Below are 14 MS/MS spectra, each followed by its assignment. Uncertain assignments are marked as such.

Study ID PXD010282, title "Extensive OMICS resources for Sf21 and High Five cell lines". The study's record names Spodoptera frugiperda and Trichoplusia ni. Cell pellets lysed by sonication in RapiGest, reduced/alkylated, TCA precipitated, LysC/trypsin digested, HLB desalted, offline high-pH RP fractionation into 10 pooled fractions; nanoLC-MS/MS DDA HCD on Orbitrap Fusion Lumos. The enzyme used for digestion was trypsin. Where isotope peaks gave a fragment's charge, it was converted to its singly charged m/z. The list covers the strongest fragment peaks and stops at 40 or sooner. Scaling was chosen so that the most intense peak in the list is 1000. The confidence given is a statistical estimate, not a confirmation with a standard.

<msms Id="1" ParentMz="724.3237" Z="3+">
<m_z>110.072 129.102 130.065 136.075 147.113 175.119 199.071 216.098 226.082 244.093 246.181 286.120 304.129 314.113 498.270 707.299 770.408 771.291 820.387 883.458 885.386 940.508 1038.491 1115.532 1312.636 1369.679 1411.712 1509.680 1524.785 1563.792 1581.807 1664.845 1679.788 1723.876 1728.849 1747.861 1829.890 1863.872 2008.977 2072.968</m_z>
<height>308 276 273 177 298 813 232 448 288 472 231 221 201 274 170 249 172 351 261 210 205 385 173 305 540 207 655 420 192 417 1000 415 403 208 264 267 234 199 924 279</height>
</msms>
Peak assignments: y1 +R 175.12; y8 1038.49; y12 1509.68; y14 +GL 1679.79; b2 +NE 244.09; y8-H3PO4 940.51; y11-H3PO4 1312.64; y12-H3PO4 1411.71; y13-H3PO4 1524.79; y14-H3PO4 1581.81; y15-H3PO4 1728.85; y16-H3PO4 1829.89; y16-CH4SO 1863.87; b2-H2O 226.08; a2 216.10
Match: NETM(+15.99)GLVEQDESRPAS(+79.97)RR
How sure: tentative, 60%
Close rivals: NETM(+15.99)GLVEQDES(+79.97)RPASRR (doubtful, 25%); another sequence or form (doubtful, 15%)
Neutral mass: 2169.949 Da

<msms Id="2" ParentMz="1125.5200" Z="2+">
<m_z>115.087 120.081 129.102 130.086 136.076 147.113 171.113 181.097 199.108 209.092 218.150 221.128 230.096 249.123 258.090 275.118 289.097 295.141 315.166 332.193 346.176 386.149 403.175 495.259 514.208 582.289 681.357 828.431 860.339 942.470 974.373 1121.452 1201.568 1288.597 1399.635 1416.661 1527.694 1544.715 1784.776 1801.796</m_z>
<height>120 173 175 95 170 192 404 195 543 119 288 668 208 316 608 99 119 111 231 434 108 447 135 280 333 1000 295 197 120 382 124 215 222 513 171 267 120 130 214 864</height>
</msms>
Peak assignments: y1 +K 147.11; y2 +A 218.15; y3 +N 332.19; y4 +Y 495.26; y5 +S 582.29; y6 +V 681.36; y7 +F 828.43; y8 +N 942.47; y10 +C(+57.02)V 1201.57; y11 +S 1288.60; y12 +Q 1416.66; y13 +Q 1544.72; y15 +PC(+57.02) 1801.80; b2 +TF 249.12; b3 +P 346.18; y1-H2O 129.10; y1-NH3 130.09; y3-NH3 315.17; y12-NH3 1399.64; y13-NH3 1527.69; y15-NH3 1784.78; a2 221.13; internal PT-CO 171.11; internal PT-H2O 181.10; internal PT 199.11; internal PC(+57.02)-CO 230.10; internal PC(+57.02) 258.09; internal C(+57.02)Q 289.10; internal PC(+57.02)Q 386.15; internal PC(+57.02)QQ 514.21; immonium F 120.08; immonium Y 136.08
Match: TFPTPC(+57.02)QQSC(+57.02)VNFVSYNAK at M+2
How sure: confident, 99%
Calculated monoisotopic mass: 2247.0089 Da
Share of listed intensity explained: 91%
Neutral mass: 2249.025 Da (M+2 peak)

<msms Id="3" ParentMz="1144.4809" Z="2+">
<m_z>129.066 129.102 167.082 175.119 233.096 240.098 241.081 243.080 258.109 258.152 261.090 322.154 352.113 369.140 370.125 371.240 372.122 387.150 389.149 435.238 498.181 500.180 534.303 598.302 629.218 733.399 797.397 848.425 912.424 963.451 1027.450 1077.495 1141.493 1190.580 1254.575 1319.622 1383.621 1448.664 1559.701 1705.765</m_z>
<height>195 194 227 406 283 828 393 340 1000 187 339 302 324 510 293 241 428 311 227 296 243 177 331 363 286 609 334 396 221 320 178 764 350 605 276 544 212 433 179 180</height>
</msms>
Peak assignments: y1 +R 175.12; y2 +M(+15.99) 322.15; y3 +L 435.24; y4 +Y 598.30; y6 +AQ 797.40; y7 +D 912.42; y8 +D 1027.45; y9 +N 1141.49; y10 +L 1254.58; y11 +E 1383.62; b2 +EM 261.09; y3-CH4SO 371.24; y4-CH4SO 534.30; y6-CH4SO 733.40; y7-CH4SO 848.43; y8-CH4SO 963.45; y9-CH4SO 1077.50; y10-CH4SO 1190.58; y11-CH4SO 1319.62; y12-CH4SO 1448.66; y14-CH4SO 1705.77; b2-H2O 243.08; b3-H2O 372.12; b4-H2O 500.18; b5-H2O 629.22; a2 233.10; internal EQE-H2O 369.14; internal EQE 387.15; internal MEQ 389.15
Match: EMEQEQEELNDDAQYLM(+15.99)R at M+1
How sure: confident, 99%
Calculated monoisotopic mass: 2285.9416 Da
Share of listed intensity explained: 72%
Neutral mass: 2286.947 Da (M+1 peak)

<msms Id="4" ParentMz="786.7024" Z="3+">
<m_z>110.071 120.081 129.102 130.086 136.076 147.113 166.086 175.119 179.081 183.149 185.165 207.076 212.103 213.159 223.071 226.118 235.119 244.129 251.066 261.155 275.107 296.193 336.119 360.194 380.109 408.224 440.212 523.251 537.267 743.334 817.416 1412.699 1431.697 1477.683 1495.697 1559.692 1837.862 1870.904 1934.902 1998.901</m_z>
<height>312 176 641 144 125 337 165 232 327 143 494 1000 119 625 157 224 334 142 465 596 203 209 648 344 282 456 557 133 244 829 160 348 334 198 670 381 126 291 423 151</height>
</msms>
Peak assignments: y1 +K 147.11; y13 1559.69; y18 1998.90; b2 +LV 213.16; b3 +M(+15.99) 360.19; y1-H2O 129.10; y1-NH3 130.09; a2 185.17; internal PGG 212.10; internal PGGID 440.21; internal PGGIDP 537.27; immonium H 110.07; immonium F 120.08
Match: LVM(+15.99)PGGIDPHTHFELEM(+31.99)MGAK
How sure: doubtful, 25%
Close rivals: LVM(+15.99)PGGIDPHTHFELEMM(+31.99)GAK (doubtful, 10%); another sequence or form (leaning, 65%)
Neutral mass: 2357.085 Da

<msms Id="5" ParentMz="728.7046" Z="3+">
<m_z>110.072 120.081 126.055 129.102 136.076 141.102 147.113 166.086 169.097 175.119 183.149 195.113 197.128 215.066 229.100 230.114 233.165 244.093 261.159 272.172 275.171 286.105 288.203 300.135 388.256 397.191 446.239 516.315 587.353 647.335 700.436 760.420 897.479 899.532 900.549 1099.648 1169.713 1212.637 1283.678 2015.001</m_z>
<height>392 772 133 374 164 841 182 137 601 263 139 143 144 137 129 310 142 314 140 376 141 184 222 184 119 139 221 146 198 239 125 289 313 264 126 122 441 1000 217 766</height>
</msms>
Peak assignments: y1 +R 175.12; y2 +L 288.20; y5 +TEE 647.34; y6 +L 760.42; y7 +H 897.48; y10 +PAF 1212.64; y11 +A 1283.68; y18 2015.00; b2 +AP 169.10; a2 141.10; internal PP 195.11; internal PM 229.10; internal PPMA 397.19; immonium H 110.07; immonium F 120.08
Match: APPPMASFTAPAFHLTEELR at M+1
How sure: fairly confident, 90%
Calculated monoisotopic mass: 2182.0881 Da
Share of listed intensity explained: 56%
Neutral mass: 2183.092 Da (M+1 peak)

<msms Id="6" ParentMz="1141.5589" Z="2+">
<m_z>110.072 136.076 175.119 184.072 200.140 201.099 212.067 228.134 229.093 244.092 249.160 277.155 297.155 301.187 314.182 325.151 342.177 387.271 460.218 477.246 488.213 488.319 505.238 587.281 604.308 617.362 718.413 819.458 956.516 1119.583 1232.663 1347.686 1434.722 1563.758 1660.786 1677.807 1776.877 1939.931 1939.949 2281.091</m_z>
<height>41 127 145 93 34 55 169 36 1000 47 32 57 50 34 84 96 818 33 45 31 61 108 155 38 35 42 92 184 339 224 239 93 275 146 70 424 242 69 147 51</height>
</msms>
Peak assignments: y1 +R 175.12; y3 +LV 387.27; y4 +T 488.32; y5 +E 617.36; y6 +T 718.41; y7 +T 819.46; y8 +H 956.52; y9 +Y 1119.58; y10 +L 1232.66; y11 +D 1347.69; y12 +S 1434.72; y13 +E 1563.76; y14 +N 1677.81; y15 +V 1776.88; y16 +Y 1939.93; b2 +NN 229.09; b3 +I 342.18; b4 +Y 505.24; b5 +V 604.31; y14-NH3 1660.79; b2-NH3 212.07; b3-NH3 325.15; b4-NH3 488.21; b5-NH3 587.28; a2 201.10; a3 314.18; a4 477.25; internal NI-CO 200.14; internal NI 228.13; internal NE 244.09; internal IY-CO 249.16; internal IY 277.16; immonium H 110.07; immonium Y 136.08
Match: NNIYVNESDLYHTTETLVR at M+1
How sure: confident, 99%
Calculated monoisotopic mass: 2280.1022 Da
Share of listed intensity explained: 93%
Neutral mass: 2281.103 Da (M+1 peak)

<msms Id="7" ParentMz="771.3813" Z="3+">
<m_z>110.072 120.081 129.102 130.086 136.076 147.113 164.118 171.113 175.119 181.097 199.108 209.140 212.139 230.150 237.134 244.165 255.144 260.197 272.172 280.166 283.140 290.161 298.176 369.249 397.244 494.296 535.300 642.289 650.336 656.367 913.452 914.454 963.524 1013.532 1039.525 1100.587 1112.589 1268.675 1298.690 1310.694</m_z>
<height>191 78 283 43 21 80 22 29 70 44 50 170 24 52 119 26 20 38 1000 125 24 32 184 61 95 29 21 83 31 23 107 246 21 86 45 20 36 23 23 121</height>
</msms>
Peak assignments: y1 +K 147.11; y2 +I 260.20; y4 +SF 494.30; y9 963.52; y10 +H 1100.59; y12 +PT 1298.69; b2 +HV 237.13; b5 +ANI 535.30; b6 +D 650.34; y1-H2O 129.10; y1-NH3 130.09; b3-H2O 290.16; a2 209.14; immonium H 110.07; immonium F 120.08
Match: HVANIDM(+15.99)TDPTHNNAGISFIK at M+1
How sure: fairly confident, 90%
Calculated monoisotopic mass: 2310.1063 Da
Share of listed intensity explained: 31%
Neutral mass: 2311.122 Da (M+1 peak)

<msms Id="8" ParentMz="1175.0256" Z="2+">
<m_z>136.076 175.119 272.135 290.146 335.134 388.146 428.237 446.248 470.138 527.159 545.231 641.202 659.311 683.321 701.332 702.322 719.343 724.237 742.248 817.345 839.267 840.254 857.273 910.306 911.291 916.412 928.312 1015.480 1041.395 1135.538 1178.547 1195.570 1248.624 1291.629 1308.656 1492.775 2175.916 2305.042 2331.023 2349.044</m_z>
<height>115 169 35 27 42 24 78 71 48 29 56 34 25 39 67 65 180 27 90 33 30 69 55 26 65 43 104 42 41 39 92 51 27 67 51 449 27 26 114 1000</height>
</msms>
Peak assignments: y1 +R 175.12; y2 +D 290.15; y3 +R 446.25; y6 +SAD 719.34; y10 1195.57; y11 +I 1308.66; y13 +AI 1492.78; b3 +C(+39.99)YY 470.14; b4 +G 527.16; b5 +N 641.20; b6 +T 742.25; b7 +D 857.27; b8 +A 928.31; b9 +I 1041.40; y2-H2O 272.14; y3-H2O 428.24; y6-H2O 701.33; y6-NH3 702.32; y7-NH3 817.35; y8-NH3 916.41; y9-NH3 1015.48; y10-NH3 1178.55; y11-NH3 1291.63; b6-H2O 724.24; b7-H2O 839.27; b7-NH3 840.25; b8-H2O 910.31; b8-NH3 911.29; parent 2349.04; internal YGN 335.13; internal GNTD 388.15; immonium Y 136.08
Match: C(+39.99)YYGNTDAIIYVVDSADRDR
How sure: leaning, 70%
Close rivals: another sequence or form (doubtful, 30%)
Neutral mass: 2348.037 Da

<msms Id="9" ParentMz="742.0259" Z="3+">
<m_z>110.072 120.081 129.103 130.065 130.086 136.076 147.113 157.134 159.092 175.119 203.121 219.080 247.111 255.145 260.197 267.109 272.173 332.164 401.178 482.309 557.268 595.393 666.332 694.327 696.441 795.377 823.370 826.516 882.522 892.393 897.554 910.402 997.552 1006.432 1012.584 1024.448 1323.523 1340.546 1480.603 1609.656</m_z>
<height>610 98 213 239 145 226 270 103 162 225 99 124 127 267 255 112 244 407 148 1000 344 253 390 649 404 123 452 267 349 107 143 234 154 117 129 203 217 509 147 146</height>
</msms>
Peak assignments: y1 +R 175.12; y2 +P 272.17; y4 +PL 482.31; y5 +I 595.39; y6 +T 696.44; y7 +W 882.52; y8 +D 997.55; b3 +RDE 401.18; b5 +VG 557.27; b6 +H 694.33; b7 +E 823.37; b8 +S 910.40; b9 +N 1024.45; b12 +SND 1340.55; y2-NH3 255.15; b8-H2O 892.39; b9-H2O 1006.43; b12-NH3 1323.52; b14-H2O 1609.66; a6 666.33; a7 795.38; internal HE 267.11; immonium H 110.07; immonium W 159.09
Match: RDEVGHESNSNDWTIPLPR at M+2
How sure: confident, 99%
Calculated monoisotopic mass: 2221.0512 Da
Share of listed intensity explained: 71%
Neutral mass: 2223.056 Da (M+2 peak)

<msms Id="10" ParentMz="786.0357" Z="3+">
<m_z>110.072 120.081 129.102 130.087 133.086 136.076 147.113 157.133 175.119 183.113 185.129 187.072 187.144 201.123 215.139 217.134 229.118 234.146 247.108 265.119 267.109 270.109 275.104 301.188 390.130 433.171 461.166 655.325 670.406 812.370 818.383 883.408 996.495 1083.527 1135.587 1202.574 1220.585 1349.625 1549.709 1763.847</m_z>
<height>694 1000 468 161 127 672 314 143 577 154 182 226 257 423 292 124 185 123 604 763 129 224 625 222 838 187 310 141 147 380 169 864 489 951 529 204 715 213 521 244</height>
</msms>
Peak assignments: y1 +R 175.12; y6 812.37; y7 +A 883.41; y8 +I 996.50; y9 +S 1083.53; y10 +H 1220.59; y11 +E 1349.63; y13 +AE 1549.71; y15 +TI 1763.85; y10-H2O 1202.57; b2-H2O 275.10; b3-H2O 390.13; b4-H2O 461.17; a2 265.12; internal AL-CO 157.13; internal SI-H2O 183.11; internal AL 185.13; internal N(+0.98)A 187.07; internal LT-CO 187.14; internal SI 201.12; internal LT 215.14; internal EH 267.11; immonium H 110.07; immonium Y 136.08
Match: EYN(+0.98)ALTIAEEHSIASYC(+57.02)NIR at M+1
How sure: fairly confident, 90%
Calculated monoisotopic mass: 2354.0849 Da
Share of listed intensity explained: 70%
Neutral mass: 2355.085 Da (M+1 peak)

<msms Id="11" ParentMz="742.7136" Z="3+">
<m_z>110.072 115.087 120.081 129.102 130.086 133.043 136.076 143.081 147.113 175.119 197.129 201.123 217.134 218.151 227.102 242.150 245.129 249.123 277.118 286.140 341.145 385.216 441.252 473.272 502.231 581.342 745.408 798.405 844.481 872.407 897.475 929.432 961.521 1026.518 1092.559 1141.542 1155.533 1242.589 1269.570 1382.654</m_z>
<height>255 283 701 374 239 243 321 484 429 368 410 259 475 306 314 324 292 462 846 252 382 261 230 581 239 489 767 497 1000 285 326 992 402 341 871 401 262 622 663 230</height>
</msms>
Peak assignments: y1 +K 147.11; y2 +A 218.15; y7 745.41; y8 +V 844.48; b3 +IRD 385.22; b5 +PV 581.34; b7 +C(+57.02)M 872.41; b8 +G 929.43; b10 +PE 1155.53; b11 +N 1269.57; b12 +I 1382.65; y1-H2O 129.10; y1-NH3 130.09; y2-NH3 201.12; internal VAD 286.14; internal PEN 341.15; immonium C(cam) 133.04
Match: IRDPVC(+57.02)MGPENIVADVLEAK
How sure: confident, 99%
Calculated monoisotopic mass: 2225.1184 Da
Precursor mass error: +0.2 ppm
Share of listed intensity explained: 43%
Neutral mass: 2225.119 Da

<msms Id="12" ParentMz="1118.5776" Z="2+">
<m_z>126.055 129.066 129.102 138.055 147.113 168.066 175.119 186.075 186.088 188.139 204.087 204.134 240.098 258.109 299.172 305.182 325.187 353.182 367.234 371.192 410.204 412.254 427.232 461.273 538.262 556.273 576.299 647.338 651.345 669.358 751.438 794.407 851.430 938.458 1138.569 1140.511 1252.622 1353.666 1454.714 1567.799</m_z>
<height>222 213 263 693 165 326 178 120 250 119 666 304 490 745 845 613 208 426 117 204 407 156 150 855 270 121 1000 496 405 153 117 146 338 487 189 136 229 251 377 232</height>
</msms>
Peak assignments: y1 +K 147.11; y2 +G 204.13; y3 +T 305.18; y5 +GV 461.27; y6 +N(+0.98) 576.30; y7 +A 647.34; y8 +F 794.41; y9 +G 851.43; y10 +S 938.46; y12 +SL 1138.57; y13 +N 1252.62; y14 +T 1353.67; y15 +T 1454.71; y16 +L 1567.80; b2 +EQ 258.11; b3 +I 371.19; b5 +GQ 556.27; b6 +L 669.36; y1-H2O 129.10; b2-H2O 240.10; b3-H2O 353.18; b4-H2O 410.20; b5-H2O 538.26; b6-H2O 651.35; internal GQ 186.09; internal QIG 299.17; internal IGQL 412.25; internal QIGQ 427.23
Match: EQIGQLLTTNSLSGFAN(+0.98)GVTGK
How sure: confident, 99%
Calculated monoisotopic mass: 2235.1383 Da
Precursor mass error: +1.1 ppm
Share of listed intensity explained: 77%
Neutral mass: 2235.141 Da

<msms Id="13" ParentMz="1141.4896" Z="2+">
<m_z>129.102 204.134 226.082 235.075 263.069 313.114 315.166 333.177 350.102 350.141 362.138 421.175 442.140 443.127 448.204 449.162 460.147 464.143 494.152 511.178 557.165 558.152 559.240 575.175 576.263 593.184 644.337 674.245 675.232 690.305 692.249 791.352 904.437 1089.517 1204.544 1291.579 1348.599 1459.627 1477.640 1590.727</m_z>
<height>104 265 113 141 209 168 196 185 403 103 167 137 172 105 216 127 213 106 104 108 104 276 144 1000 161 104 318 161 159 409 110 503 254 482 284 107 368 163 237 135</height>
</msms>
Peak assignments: y2 +GK 204.13; y3 +E 333.18; y4 +D 448.20; y5 +Q 576.26; y6 +N 690.31; y7 +T 791.35; y8 +L 904.44; y10 +GQ 1089.52; y11 +N(+0.98) 1204.54; y12 +S 1291.58; y13 +G 1348.60; y14 +E 1477.64; y15 +I 1590.73; b5 593.18; b6 +V 692.25; y1-H2O 129.10; y3-H2O 315.17; y5-NH3 559.24; y14-H2O 1459.63; b2-H2O 226.08; b3-H2O 313.11; b4-H2O 460.15; b5-H2O 575.18; b6-H2O 674.25; b6-NH3 675.23; internal SM(+15.99) 235.08; internal M(+15.99)D 263.07; internal SM(+15.99)D 350.10; internal M(+15.99)DV 362.14; internal NSM(+15.99)D 464.14
Match: ENSM(+15.99)DVIEGSN(+0.98)GQLTNQDEGK
How sure: confident, 99%
Calculated monoisotopic mass: 2280.9652 Da
Precursor mass error: -0.2 ppm
Share of listed intensity explained: 82%
Neutral mass: 2280.965 Da

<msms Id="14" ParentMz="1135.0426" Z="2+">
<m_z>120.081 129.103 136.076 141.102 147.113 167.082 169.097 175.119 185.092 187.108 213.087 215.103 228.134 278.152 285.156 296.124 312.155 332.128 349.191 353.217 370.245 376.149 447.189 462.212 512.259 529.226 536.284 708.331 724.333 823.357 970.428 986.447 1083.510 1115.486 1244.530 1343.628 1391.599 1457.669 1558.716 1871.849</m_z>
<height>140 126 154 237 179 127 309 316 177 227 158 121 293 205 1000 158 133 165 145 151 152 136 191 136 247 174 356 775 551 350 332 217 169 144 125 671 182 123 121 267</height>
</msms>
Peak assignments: y1 +R 175.12; y4 +FVD 536.28; y6 +GD 708.33; y7 +N(+0.98) 823.36; y8 +F 970.43; y9 +L 1083.51; y11 +PY 1343.63; y12 +N 1457.67; y13 +T 1558.72; y16 +PSE 1871.85; b2 +LN 228.13; b3 +G 285.16; internal PS-H2O 167.08; internal PS 185.09; internal VD-CO 187.11; internal VD 215.10; internal PSETN 529.23; immonium F 120.08; immonium Y 136.08
Match: LNGLPSETNPYLFN(+0.98)GDFVDR
How sure: confident, 99%
Calculated monoisotopic mass: 2268.0699 Da
Precursor mass error: +0.3 ppm
Share of listed intensity explained: 59%
Neutral mass: 2268.071 Da